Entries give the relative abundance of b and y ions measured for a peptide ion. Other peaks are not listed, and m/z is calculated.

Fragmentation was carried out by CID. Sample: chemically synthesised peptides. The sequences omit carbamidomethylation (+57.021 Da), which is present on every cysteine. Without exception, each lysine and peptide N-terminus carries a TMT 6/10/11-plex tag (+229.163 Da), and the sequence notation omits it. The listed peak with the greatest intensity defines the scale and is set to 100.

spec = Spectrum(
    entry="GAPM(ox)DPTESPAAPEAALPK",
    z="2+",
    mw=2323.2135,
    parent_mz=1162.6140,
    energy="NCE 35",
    mz=np.array([358.229,376.276,455.282,473.328,586.413,602.317,657.450,717.344,728.487,804.446,915.444,954.582,984.003,1019.522,1025.619,1044.487,1131.519,1193.709,1280.741,1299.609,1370.646,1409.784,1596.741,1607.884,1667.778,1722.911,1738.816,1851.900]),
    ab=np.array([5,5,2,64,9,1,6,61,10,2,2,32,7,2,7,12,18,22,19,7,29,4,4,100,4,3,9,35]),
    assignment=["b2","y1","b3","y2","y3","b4","y4","b5","y5","y14^2","b7","y7","y17^2","y18^2","y8","b8","b9","y10","y11","b11","b12","y12","b14","y14","b15","y15","b16","b17"]
)

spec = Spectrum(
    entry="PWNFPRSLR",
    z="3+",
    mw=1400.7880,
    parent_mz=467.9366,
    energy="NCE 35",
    mz=np.array([175.119,188.121,266.172,288.203,327.223,375.235,388.232,445.254,513.302,514.287,531.336,538.293,557.803,614.345,627.345,628.389,774.414,775.457,871.466,889.500]),
    ab=np.array([25,3,1,4,2,21,11,16,28,49,4,15,20,92,100,39,19,9,1,2]),
    assignment=["y1","y3^2","y4^2","y2","b1","y3","y6^2","y7^2","b2","b6^2","y4","y8^2","b7^2","b8^2","b3","y5","b4","y6","b5","y7"]
)

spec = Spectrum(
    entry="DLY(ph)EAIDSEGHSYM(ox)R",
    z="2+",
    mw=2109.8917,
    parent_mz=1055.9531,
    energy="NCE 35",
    mz=np.array([345.197,448.190,458.281,485.218,491.706,549.219,572.250,641.280,701.311,705.801,709.309,766.330,770.332,813.848,827.316,830.353,883.858,895.373,901.391,968.897,982.405,1014.475,1097.432,1129.502,1210.516,1216.534,1281.553,1345.576,1402.598,1410.595,1539.657,1626.689,1653.625,1766.709,1936.787]),
    ab=np.array([12,3,11,2,2,2,6,2,7,4,4,20,8,18,5,17,20,2,20,10,78,100,17,99,5,7,9,10,6,3,13,2,3,9,4]),
    assignment=["b1","y7^2","b2","y3","y8^2","y9^2","y4","y11^2","b3","y12^2","y5","y6","b11^2","b12^2","y13^2","b4","y14^2","y7","b5","b14^2","y8","b6","y9","b7","y10","b8","y11","b9","b10","y12","b11","b12","y13","y14","b14"]
)

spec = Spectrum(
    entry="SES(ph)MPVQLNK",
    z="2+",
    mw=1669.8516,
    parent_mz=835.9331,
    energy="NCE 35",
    mz=np.array([317.202,376.276,446.245,464.295,490.319,603.403,613.243,677.836,731.461,744.284,927.582,940.405,1058.623,1068.463,1181.547,1225.621,1295.590]),
    ab=np.array([5,15,25,4,20,21,2,3,18,4,100,6,63,8,8,11,7]),
    assignment=["b1","y1","b2","y6^2","y2","y3","b3","y9^2","y4","b4","y6","b6","y7","b7","b8","y8","b9"]
)

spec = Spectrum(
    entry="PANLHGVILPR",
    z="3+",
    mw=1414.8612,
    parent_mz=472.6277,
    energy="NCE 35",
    mz=np.array([175.119,272.172,381.727,385.256,396.248,398.260,410.237,452.790,459.772,498.340,512.303,516.314,572.856,597.408,621.382,625.387,654.430,791.489]),
    ab=np.array([3,3,32,8,35,2,69,3,26,38,23,9,6,28,2,76,100,5]),
    assignment=["y1","y2","b5^2","y3","y7^2","b2","b6^2","y8^2","b7^2","y4","b3","b8^2","b9^2","y5","b10^2","b4","y6","y7"]
)

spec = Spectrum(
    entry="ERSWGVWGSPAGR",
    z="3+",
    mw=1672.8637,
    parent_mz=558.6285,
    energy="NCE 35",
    mz=np.array([175.119,200.619,244.135,258.161,301.677,303.178,359.213,365.685,394.716,400.230,415.219,423.227,443.730,472.761,487.262,515.314,536.770,544.284,565.801,580.286,594.312,602.346,637.828,658.336,686.354,721.873,730.363,750.383,829.432,845.447,886.453,944.515,1072.532,1159.564,1274.648]),
    ab=np.array([6,1,4,9,6,4,4,4,5,21,7,18,2,31,22,16,71,100,5,4,20,1,39,16,10,33,29,28,11,3,5,9,4,3,2]),
    assignment=["y1","y4^2","y5^2","b2^2","b3^2","y3","b1","y7^2","b4^2","y4","y8^2","b5^2","y9^2","b6^2","y5","b2","y10^2","y6","b7^2","y11^2","b8^2","b3","b9^2","y12^2","b10^2","b11^2","y7","b12^2","y8","b5","y9","b6","y10","y11","b9"]
)

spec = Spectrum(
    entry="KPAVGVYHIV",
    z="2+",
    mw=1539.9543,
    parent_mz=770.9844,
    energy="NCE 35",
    mz=np.array([368.229,456.308,505.842,531.293,587.428,630.361,655.903,687.382,712.445,755.518,854.586,911.608,954.541,1010.676,1173.740]),
    ab=np.array([2,1,6,2,35,2,100,1,59,1,3,1,5,7,13]),
    assignment=["y3","b5^2","b6^2","y4","b1","y5","b8^2","y6","b9^2","b3","b4","b5","y9","b6","b7"]
)

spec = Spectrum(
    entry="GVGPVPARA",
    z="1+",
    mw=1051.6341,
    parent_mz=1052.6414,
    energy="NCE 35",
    mz=np.array([386.260,414.246,443.282,540.334,610.367,639.403,667.389,736.456,766.457,807.493,963.594]),
    ab=np.array([17,6,17,8,6,100,10,2,5,23,48]),
    assignment=["b2","y4","b3","b4","y6","b5","y7","b6","y8","b7","b8"]
)

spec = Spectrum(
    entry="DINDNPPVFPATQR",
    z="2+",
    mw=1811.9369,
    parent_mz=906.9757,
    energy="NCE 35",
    mz=np.array([345.197,458.281,475.262,572.315,687.351,719.383,801.394,818.452,915.505,995.500,1012.557,1094.568,1126.600,1241.636,1338.689,1355.670,1409.726,1468.754,1638.833]),
    ab=np.array([11,6,2,24,100,16,48,2,8,6,52,12,76,17,2,6,1,5,2]),
    assignment=["b1","b2","y4","y5","b4","y6","b5","y7","y8","b7","y9","b8","y10","b9","b10","y12","b11","y13","b13"]
)

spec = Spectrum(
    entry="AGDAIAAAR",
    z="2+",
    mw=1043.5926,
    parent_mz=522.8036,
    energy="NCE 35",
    mz=np.array([175.119,301.207,317.193,358.229,388.230,473.256,501.314,544.293,572.352,657.377,687.378,728.414,744.400,799.451,870.488]),
    ab=np.array([16,8,3,2,4,88,100,14,89,22,4,25,12,23,24]),
    assignment=["y1","b1","y3","b2","y4","b3","y5","b4","y6","b5","y7","b6","y8","b7","b8"]
)

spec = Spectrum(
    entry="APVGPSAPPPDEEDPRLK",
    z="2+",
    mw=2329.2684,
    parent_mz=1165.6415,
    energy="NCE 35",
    mz=np.array([497.328,554.350,738.435,742.514,761.409,809.472,986.583,1015.541,1115.626,1215.657,1344.700,1424.758,1473.742,1521.811,1588.769,1776.933,1833.954]),
    ab=np.array([1,2,2,100,1,15,1,11,8,9,1,1,2,16,82,1,2]),
    assignment=["b3","b4","b6","y4","y11^2","b7","y6","y17^2","y7","b11","b12","y10","b13","y11","b14","y14","y15"]
)

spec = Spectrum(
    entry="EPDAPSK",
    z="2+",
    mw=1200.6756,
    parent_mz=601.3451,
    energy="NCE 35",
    mz=np.array([359.213,376.276,422.242,456.266,463.308,560.361,571.292,631.398,642.330,746.425,826.414,843.477]),
    ab=np.array([48,13,1,2,5,25,96,100,11,2,2,68]),
    assignment=["b1","y1","y6^2","b2","y2","y3","b3","y4","b4","y5","b6","y6"]
)